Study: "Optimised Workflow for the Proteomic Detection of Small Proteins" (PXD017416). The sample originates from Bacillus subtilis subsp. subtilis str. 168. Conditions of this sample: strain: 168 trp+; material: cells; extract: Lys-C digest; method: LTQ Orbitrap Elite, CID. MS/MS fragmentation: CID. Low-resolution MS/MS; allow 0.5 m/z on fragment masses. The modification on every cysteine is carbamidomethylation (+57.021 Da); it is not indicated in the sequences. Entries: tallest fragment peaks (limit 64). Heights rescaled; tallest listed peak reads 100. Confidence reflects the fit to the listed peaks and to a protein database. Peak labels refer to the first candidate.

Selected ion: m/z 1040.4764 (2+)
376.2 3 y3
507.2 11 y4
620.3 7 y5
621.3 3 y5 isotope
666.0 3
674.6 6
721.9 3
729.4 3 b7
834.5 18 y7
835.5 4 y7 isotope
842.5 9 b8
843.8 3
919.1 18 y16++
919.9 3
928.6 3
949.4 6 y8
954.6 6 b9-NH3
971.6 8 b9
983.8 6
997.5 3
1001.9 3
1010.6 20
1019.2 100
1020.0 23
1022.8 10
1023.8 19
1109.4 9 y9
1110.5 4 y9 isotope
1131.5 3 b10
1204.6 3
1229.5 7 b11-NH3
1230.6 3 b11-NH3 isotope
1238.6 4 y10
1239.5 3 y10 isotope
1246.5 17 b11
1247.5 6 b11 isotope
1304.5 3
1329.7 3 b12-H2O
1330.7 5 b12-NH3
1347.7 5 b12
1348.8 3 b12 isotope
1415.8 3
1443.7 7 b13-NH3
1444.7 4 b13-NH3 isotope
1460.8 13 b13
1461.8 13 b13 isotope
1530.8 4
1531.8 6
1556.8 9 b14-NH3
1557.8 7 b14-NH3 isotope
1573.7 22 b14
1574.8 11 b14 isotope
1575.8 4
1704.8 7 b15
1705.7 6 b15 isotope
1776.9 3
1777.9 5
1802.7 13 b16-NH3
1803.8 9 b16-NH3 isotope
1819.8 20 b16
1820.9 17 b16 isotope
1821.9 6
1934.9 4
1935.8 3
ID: [+43.0058]-AEGARSNIECDTLIMDNK (85%) or none of these (15%)
Molecular formula: C82H138N26O33S2
Error: +1.0 ppm
Share of listed intensity explained: 57%
Backbone bonds with an ion: 11 of 17
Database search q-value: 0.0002
Protein match: Iron-sulfur cluster assembly protein SufB (sufB, O32162)
Order not fixed by the main ion series: A1-E2, G3-N7, N17-K18